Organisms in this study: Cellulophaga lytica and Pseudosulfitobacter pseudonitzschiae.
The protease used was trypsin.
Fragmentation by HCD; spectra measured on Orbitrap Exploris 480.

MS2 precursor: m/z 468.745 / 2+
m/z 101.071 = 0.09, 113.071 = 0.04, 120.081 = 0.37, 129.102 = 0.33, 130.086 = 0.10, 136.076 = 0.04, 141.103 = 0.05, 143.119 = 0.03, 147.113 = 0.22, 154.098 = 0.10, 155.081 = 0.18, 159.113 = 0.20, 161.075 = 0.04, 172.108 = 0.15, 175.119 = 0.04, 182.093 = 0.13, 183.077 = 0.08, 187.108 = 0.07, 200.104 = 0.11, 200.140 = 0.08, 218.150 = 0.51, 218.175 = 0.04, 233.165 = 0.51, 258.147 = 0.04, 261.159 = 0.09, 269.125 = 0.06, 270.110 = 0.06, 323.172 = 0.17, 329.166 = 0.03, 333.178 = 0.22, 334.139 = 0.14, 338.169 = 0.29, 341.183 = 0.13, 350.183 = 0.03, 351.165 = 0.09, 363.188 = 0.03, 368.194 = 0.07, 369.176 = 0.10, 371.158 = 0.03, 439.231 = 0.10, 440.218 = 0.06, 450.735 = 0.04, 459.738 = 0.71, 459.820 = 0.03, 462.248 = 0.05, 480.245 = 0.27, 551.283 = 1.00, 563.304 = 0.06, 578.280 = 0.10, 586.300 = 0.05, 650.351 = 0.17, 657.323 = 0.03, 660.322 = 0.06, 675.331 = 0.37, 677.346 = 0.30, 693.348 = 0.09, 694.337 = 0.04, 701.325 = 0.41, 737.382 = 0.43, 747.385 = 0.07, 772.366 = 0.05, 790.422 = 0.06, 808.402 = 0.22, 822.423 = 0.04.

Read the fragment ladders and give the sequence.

The neutral mass calculated from the precursor m/z 468.745 and charge 2+ is 935.475 Da.

y ions in order from the C-terminus, measured from water plus a proton (19.018):
y1 147.113: +128.095 = K
y2 218.150: +71.037 = A
y3 333.178: +115.028 = D
y4 480.245: +147.067 = F
y5 551.283: +71.038 = A
y6 650.351: +99.068 = V
y7 737.382: +87.031 = S
From: last y ion; to: whole peptide (MH+); difference: 199.10 = maybe A + Q; order not shown

These steps get as far as [199.10]SVAFDAK, leaving the gaps open.

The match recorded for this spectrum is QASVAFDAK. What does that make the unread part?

The gap of 199.10 is QA, calculated 199.096.
The peptide's calculated mass is 935.471 Da.

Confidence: confident, 99%
Peak labels: 551.283 y5+ | 459.738 parent-H2O++ | 218.150 y2+ | 737.382 y7+ | 701.325 b7-H2O+ | 120.081 imm. F | 129.102 y1-H2O+ | 480.245 y4+ | 333.178 y3+ | 147.113 y1+ | 159.113 internal SV-CO | 650.351 y6+ | 172.108 a2+ | 334.139 internal AFD | 182.093 b2-H2O+ | 200.104 b2+ | 369.176 b4-NH3+ | 439.231 b5-H2O+ | 130.086 y1-NH3+ | 101.071 a1+ | 200.140 y2-H2O+ | 183.077 b2-NH3+ | 187.108 internal SV | 368.194 b4-H2O+ | 269.125 b3-H2O+ | 440.218 b5-NH3+ | 270.110 b3-NH3+ | 772.366 b8-H2O+ | 586.300 b6-H2O+ | 258.147 internal ASV